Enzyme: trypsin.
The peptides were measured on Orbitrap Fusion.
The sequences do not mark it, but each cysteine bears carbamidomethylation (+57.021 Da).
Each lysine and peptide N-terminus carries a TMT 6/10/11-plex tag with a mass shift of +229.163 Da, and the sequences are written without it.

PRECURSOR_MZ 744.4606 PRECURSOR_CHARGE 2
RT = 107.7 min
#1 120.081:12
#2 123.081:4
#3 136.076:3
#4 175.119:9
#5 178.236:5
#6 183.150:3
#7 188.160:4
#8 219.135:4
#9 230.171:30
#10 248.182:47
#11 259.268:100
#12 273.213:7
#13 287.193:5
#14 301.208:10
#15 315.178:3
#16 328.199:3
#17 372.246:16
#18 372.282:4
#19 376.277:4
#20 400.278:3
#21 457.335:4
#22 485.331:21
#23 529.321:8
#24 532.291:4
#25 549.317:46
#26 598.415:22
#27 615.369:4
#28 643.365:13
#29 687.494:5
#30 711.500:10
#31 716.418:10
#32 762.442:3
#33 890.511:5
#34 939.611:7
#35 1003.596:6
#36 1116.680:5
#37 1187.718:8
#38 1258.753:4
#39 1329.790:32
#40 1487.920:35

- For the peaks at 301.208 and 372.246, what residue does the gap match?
  The match is alanine (A): gap 71.038, residue mass 71.037.

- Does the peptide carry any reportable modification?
  No modifications to list.

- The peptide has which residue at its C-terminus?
  Arginine (R).

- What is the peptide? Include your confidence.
  AALIILDGFGLR
Assignment confidence: 99%

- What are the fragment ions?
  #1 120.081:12 [Imm-F]
#2 123.081:4 [?]
#3 136.076:3 [?]
#4 175.119:9 [y1]
#5 178.236:5 [?]
#6 183.150:3 [?]
#7 188.160:4 [?]
#8 219.135:4 [?]
#9 230.171:30 [whole tag]
#10 248.182:47 [?]
#11 259.268:100 [?]
#12 273.213:7 [a1]
#13 287.193:5 [?]
#14 301.208:10 [b1]
#15 315.178:3 [?]
#16 328.199:3 [y3-17]
#17 372.246:16 [b2]
#18 372.282:4 [?]
#19 376.277:4 [?]
#20 400.278:3 [?]
#21 457.335:4 [a3]
#22 485.331:21 [b3]
#23 529.321:8 [?]
#24 532.291:4 [y5-17]
#25 549.317:46 [y5]
#26 598.415:22 [b4]
#27 615.369:4 [?]
#28 643.365:13 [?]
#29 687.494:5 [?]
#30 711.500:10 [b5]
#31 716.418:10 [?]
#32 762.442:3 [?]
#33 890.511:5 [y8]
#34 939.611:7 [b7]
#35 1003.596:6 [y9]
#36 1116.680:5 [y10]
#37 1187.718:8 [y11]
#38 1258.753:4 [?]
#39 1329.790:32 [?]
#40 1487.920:35 [precursor]

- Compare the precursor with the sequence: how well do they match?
  Calculation gives m/z 744.4610, hence an error of -0.5 ppm.

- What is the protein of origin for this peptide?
  2,3-bisphosphoglycerate-independent phosphoglycerate mutase (gpmI, P39773), residues 6 to 17.

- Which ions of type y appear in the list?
  y1, y5, y8, y9, y10 and y11.